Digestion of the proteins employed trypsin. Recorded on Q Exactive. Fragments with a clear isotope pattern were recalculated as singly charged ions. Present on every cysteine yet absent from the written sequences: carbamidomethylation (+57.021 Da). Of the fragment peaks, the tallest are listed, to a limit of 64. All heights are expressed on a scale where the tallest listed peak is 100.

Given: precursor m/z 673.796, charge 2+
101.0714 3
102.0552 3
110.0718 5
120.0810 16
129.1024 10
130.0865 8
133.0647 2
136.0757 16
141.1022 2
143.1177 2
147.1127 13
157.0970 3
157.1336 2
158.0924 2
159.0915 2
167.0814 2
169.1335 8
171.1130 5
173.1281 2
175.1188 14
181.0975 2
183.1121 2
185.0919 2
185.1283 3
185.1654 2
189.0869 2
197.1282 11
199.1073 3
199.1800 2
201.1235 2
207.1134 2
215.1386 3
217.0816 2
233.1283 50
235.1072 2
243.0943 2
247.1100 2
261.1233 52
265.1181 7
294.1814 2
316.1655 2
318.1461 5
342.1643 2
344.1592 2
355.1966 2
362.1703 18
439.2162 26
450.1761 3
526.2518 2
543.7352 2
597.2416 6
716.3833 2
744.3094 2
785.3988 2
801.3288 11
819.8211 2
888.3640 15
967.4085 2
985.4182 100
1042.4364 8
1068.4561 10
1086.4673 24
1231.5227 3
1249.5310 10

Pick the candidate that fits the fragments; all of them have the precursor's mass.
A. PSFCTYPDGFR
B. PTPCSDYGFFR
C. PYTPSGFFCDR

Best fit: C

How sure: 99%
Assignments:
mz,ion
120.0810,immonium F
136.0757,immonium Y
157.0970,internal PS-CO
158.0924,y1-NH3
167.0814,internal PS-H2O
171.1130,internal TP-CO
175.1188,y1
181.0975,internal TP-H2O
185.0919,internal PS
199.1073,internal TP
233.1283,a2
261.1233,b2
265.1181,internal YT
344.1592,b3-H2O
362.1703,b3
450.1761,y3
543.7352,y9(2+)
597.2416,y4
744.3094,y5
801.3288,y6
888.3640,y7
967.4085,y8-H2O
985.4182,y8
1068.4561,y9-H2O
1086.4673,y9
1231.5227,y10-H2O
1249.5310,y10